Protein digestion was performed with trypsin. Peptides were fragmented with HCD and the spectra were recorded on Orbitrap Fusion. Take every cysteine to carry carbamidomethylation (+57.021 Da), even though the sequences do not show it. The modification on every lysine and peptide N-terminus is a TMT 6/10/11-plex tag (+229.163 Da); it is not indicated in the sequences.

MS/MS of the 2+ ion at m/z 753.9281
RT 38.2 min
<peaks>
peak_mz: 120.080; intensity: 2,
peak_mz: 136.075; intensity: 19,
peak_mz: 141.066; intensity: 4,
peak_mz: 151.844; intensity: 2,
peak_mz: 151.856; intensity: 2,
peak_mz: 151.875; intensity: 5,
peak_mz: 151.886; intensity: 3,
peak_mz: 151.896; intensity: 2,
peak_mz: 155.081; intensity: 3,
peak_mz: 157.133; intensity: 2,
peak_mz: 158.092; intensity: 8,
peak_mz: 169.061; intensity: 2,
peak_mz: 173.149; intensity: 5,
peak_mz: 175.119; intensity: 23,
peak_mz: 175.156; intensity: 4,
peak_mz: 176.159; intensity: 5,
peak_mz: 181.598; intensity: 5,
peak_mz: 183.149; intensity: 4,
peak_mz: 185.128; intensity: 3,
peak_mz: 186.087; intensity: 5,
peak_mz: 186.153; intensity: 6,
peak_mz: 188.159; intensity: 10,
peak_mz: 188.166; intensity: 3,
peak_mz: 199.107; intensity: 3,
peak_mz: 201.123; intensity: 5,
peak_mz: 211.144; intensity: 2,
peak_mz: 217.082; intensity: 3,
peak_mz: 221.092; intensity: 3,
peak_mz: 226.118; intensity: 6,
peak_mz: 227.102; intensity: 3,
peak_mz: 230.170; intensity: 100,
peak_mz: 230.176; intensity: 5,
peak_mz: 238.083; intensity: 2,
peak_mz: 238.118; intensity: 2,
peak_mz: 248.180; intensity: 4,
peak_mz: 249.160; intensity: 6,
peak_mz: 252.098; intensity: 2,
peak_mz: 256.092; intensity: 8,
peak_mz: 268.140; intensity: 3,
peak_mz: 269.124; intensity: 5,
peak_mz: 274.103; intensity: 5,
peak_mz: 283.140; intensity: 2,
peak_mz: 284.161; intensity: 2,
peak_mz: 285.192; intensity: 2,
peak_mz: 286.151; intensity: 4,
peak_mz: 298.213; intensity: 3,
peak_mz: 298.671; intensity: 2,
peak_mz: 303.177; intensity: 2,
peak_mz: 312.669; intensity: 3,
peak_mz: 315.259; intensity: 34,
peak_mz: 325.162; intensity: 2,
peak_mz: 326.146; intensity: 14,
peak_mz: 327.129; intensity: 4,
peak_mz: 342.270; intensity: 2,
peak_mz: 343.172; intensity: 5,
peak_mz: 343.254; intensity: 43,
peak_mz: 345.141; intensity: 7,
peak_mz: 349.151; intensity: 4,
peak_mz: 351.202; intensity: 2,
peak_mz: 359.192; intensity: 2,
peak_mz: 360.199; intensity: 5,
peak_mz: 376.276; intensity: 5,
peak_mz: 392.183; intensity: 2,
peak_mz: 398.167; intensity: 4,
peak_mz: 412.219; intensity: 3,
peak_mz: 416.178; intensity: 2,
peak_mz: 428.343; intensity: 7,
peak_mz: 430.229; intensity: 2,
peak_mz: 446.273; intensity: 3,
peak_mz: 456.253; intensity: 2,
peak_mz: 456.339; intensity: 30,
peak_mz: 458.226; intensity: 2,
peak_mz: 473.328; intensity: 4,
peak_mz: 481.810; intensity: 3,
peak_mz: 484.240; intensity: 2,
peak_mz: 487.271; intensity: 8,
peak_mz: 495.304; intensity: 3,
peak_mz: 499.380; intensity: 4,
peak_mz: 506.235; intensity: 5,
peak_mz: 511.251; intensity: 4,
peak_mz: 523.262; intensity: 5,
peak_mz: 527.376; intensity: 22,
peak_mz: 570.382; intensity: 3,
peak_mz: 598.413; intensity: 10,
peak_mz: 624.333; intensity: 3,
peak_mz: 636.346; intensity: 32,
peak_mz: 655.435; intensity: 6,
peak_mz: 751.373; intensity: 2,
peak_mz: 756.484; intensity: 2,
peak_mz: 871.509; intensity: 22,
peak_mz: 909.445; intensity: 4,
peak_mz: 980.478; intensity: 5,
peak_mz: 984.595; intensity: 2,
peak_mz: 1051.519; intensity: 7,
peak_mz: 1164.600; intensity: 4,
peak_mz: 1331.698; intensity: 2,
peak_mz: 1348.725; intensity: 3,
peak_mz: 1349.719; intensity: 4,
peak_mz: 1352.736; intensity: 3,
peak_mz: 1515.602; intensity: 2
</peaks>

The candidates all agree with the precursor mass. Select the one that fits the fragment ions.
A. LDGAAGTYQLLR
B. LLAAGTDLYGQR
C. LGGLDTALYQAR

It is B, LLAAGTDLYGQR. b and y ions matched in the spectrum: 3 for A, 18 for B and 4 for C.

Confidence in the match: 99%
Peak identities: 136.08 is imm Y; 157.13 is int LA-28; 158.09 is y1-17; 175.12 is y1; 185.13 is int LA; 186.09 is int GQ; 217.08 is int TD; 221.09 is int YG; 230.17 is whole tag; 256.09 is int GTD-18; 274.10 is int GTD; 286.15 is y2-17; 303.18 is y2; 315.26 is a1; 343.17 is y3-17; 343.25 is b1; 345.14 is int AGTD; 349.15 is int YGQ; 360.20 is y3; 392.18 is int DLY; 428.34 is a2; 456.34 is b2; 499.38 is a3; 506.24 is y4-17; 523.26 is y4; 527.38 is b3; 598.41 is b4; 636.35 is y5; 655.44 is b5; 751.37 is y6; 756.48 is b6; 871.51 is b7; 909.45 is y8; 980.48 is y9; 984.60 is b8; 1051.52 is y10; 1164.60 is y11